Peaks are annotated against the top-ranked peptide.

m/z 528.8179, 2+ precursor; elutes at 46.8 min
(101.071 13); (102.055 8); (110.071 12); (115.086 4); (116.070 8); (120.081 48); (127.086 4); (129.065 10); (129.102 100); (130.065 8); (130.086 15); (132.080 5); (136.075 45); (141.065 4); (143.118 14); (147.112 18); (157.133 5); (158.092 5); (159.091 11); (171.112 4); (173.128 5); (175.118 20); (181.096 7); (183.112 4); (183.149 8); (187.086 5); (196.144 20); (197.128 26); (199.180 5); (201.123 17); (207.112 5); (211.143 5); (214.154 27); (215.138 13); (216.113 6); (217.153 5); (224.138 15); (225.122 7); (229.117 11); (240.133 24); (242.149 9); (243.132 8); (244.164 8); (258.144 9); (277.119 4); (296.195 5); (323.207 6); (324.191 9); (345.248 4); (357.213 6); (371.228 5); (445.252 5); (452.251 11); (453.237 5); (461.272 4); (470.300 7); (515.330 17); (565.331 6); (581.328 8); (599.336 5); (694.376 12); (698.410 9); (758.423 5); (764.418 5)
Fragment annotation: 217.153 = y(2)+ +VV, 345.248 = y(3)+ +K, 242.149 = b(2)+ +QL, 698.410 = y(6)-H2O+, 224.138 = b(2)-H2O+, 225.122 = b(2)-NH3+, 323.207 = b(3)-H2O+, 324.191 = b(3)-NH3+, 452.251 = b(4)-H2O+, 453.237 = b(4)-NH3+, 565.331 = b(5)-H2O+, 694.376 = b(6)-H2O+, 461.272 = b(8)-H2O++, 101.071 = a(1)+, 214.154 = a(2)+, 102.055 = imm E
Rank 1: QLVEIEKVV, 0.60
Measured neutral mass: 1055.621 Da

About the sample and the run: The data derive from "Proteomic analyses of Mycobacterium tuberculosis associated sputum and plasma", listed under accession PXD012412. The study covers Mycobacterium tuberculosis and Homo sapiens. Conditions of this sample: extract: FASP tryptic digest. Enzyme: trypsin. Spectra were recorded on Q Exactive using HCD fragmentation.